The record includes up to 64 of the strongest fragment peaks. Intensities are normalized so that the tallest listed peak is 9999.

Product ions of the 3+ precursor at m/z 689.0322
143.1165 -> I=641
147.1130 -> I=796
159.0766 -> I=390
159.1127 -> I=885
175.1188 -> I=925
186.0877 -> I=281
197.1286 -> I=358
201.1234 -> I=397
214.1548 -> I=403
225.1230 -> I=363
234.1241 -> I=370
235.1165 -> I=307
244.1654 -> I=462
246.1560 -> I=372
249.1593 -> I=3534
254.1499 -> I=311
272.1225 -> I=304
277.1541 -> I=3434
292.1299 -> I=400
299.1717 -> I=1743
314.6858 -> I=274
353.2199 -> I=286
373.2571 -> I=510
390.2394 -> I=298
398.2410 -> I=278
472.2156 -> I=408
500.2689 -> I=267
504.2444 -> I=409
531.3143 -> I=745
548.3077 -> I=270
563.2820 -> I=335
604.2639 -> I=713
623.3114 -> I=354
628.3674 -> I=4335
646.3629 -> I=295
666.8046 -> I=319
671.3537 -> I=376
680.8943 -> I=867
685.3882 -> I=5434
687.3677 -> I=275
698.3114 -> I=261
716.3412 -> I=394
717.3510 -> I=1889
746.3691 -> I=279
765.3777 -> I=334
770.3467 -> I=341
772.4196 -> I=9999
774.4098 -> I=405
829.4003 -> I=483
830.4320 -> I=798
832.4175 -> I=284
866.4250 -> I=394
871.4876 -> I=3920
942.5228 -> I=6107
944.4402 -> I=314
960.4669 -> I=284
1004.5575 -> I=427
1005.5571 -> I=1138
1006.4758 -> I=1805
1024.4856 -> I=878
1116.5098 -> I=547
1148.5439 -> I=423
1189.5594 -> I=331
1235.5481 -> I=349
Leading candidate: LYLSASSSQSVAVSGPPSSLK (99%)
PTMs: none | Formula: C90H149N23O32 | Theoretical neutral mass: 2064.0739 Da | Mass error: +0.4 ppm | Intensity explained: 65% | Cleavages seen: 11 of 20 | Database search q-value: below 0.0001 | Neutral mass: 2064.075 Da
Annotated peaks:
* 147.11 = y(1)
* 531.31 = y(5)
* 628.37 = y(6)
* 314.69 = y(6)^2
* 685.39 = y(7)
* 772.42 = y(8)
* 871.49 = y(9)
* 942.52 = y(10)
* 277.15 = b(2)
* 390.24 = b(3)
* 548.31 = b(5)
* 1024.49 = b(10)
* 1006.48 = b(10)-18
* 249.16 = a(2)
* 159.08 = internal SA
* 201.12 = internal LS
* 272.12 = internal PSS

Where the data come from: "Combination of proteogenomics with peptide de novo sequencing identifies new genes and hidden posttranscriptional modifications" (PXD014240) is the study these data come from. Origin (species): Sordaria macrospora. Sample details: strain: R19027 (wild type); genotype: wild type; genome: PRJNA391581; material: mycelium; time: 7 days; medium: BMM liquid medium; method: trypsin digestion, pH 8. Protein digestion was performed with trypsin.